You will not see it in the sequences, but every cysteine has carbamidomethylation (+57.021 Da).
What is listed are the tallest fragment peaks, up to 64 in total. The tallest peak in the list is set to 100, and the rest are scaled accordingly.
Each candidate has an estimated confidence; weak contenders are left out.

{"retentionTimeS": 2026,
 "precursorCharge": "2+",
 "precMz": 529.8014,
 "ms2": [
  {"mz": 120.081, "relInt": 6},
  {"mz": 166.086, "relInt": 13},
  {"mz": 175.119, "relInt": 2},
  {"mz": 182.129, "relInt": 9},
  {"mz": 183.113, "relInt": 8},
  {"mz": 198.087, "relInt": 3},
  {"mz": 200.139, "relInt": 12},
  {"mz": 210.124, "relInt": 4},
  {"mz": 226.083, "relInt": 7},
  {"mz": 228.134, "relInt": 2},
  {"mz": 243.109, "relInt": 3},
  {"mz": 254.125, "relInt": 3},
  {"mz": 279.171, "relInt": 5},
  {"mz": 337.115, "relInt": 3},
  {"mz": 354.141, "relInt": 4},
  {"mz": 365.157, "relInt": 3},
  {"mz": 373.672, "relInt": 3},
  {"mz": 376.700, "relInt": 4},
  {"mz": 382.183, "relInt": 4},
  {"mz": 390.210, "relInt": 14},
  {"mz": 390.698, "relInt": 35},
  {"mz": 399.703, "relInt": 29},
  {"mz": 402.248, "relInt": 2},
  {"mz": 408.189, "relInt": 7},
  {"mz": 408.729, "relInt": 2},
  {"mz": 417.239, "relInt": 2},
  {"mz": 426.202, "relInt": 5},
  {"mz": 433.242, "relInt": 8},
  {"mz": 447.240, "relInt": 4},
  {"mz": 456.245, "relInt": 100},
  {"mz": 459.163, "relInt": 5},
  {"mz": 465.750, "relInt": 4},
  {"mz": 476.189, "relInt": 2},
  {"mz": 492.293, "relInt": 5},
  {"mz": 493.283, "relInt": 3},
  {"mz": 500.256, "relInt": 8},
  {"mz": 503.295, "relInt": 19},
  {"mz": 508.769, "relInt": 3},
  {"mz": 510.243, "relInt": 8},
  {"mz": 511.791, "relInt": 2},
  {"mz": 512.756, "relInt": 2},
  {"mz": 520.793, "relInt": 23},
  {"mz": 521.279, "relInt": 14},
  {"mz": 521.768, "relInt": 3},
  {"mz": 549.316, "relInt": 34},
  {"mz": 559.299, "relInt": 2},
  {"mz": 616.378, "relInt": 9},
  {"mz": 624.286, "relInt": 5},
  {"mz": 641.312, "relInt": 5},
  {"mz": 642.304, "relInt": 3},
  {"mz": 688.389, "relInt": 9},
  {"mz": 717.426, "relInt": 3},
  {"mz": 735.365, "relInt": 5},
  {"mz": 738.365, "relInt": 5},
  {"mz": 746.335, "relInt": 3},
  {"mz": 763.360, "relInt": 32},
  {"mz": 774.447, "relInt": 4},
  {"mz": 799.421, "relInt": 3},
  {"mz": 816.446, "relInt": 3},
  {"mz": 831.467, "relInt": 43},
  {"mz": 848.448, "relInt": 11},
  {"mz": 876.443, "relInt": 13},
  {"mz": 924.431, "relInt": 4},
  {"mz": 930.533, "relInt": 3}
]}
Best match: QVGGTIIGSAR (secure, 99%)
Modifications: none | Formula: C44H79N15O15 | Theoretical neutral mass: 1057.5880 Da | Protein match: ATP-dependent 6-phosphofructokinase, platelet type (PFKP, Q01813) | Protein positions: 87-97 | Species: Homo sapiens | Neutral mass: 1057.588 Da
What each peak is:
y1	175.119
y4	390.210
y5	503.295
y6	616.378
y7	717.426
y8	774.447
y9	831.467
y10	930.533
b2	228.134
b2-H2O	210.124
b5-NH3	426.202
a2	200.139
parent-H2O²⁺	520.793

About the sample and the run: Sample source (organism): Homo sapiens. Protease used: chymotrypsin. Mass spectrometer Orbitrap Eclipse, fragmentation HCD.